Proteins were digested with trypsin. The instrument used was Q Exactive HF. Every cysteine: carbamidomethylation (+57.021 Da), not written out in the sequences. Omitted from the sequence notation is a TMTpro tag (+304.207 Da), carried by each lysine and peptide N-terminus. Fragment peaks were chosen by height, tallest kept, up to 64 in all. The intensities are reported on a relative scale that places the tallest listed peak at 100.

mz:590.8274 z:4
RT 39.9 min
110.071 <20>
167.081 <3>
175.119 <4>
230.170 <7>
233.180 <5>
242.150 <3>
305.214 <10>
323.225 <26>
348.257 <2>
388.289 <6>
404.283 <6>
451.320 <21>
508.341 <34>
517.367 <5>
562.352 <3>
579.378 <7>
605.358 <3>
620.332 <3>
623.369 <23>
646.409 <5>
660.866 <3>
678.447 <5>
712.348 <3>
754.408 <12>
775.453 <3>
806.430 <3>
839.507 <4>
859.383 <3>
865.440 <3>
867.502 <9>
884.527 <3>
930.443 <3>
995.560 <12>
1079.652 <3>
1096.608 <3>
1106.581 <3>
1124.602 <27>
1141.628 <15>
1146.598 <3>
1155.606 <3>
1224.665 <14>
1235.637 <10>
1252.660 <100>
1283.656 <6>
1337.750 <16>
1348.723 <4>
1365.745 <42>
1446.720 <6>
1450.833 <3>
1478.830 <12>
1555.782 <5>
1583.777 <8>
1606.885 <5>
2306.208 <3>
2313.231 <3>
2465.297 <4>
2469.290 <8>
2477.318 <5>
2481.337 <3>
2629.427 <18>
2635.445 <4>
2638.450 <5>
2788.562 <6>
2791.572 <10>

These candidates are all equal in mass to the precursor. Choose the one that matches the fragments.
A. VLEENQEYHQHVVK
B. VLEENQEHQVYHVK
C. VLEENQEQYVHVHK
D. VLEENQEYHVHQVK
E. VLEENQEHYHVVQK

VLEENQEHYHVVQK, candidate E.

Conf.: firm, 99%
Identified fragments:
  451.32 y_1+
  110.07 imm. H
  305.21 intact tag
  1583.78 b_10+
  579.38 y_2+
  1446.72 b_9+
  404.28 b_1+
  1283.66 b_8+
  1555.78 a_10+
  678.45 y_3+
  646.41 b_3+
  517.37 b_2+
  562.35 y_2-NH3+
  1146.60 b_7+
  775.45 b_4+